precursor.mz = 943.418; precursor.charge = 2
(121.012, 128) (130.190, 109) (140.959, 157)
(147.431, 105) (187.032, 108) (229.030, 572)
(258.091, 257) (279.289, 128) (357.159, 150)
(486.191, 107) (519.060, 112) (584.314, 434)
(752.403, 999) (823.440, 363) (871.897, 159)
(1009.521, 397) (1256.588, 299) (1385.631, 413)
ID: GSPC[Carbamidomethyl]VESC[Carbamidomethyl]WAPAPGSPAR
Estimated probability: 90%
Alternative assignments: none
Modified residues: carbamidomethylation on C4 and carbamidomethylation on C8
Formula: C79H120N24O26S2
Theoretical neutral mass: 1884.8247 Da
Intensity explained: 66%
Bonds covered: 6 of 17
Protein match: Calcium/calmodulin-dependent protein kinase kinase 2 (CAMKK2, Q96RR4)
Location: 558-575
Taxon: Homo sapiens
Residues the ladder does not order: G1-V5, S7-C8, P11-A12, P13-R18
Labelled peaks: 584.314 [y6], 752.403 [y8 +PA], 823.440 [y9 +A], 1009.521 [y10 +W], 1256.588 [y12 +SC[Carbamidomethyl]], 1385.631 [y13 +E], 258.091 [internal-PC[Carbamidomethyl]], 357.159 [internal-PC[Carbamidomethyl]V]

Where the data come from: Organism(s): Homo sapiens. The sample: material: frontal cortex; clinical group: Alzheimer's disease. Peptides were produced with trypsin as the protease. Spectra were acquired by HCD fragmentation; the instrument was Orbitrap Eclipse.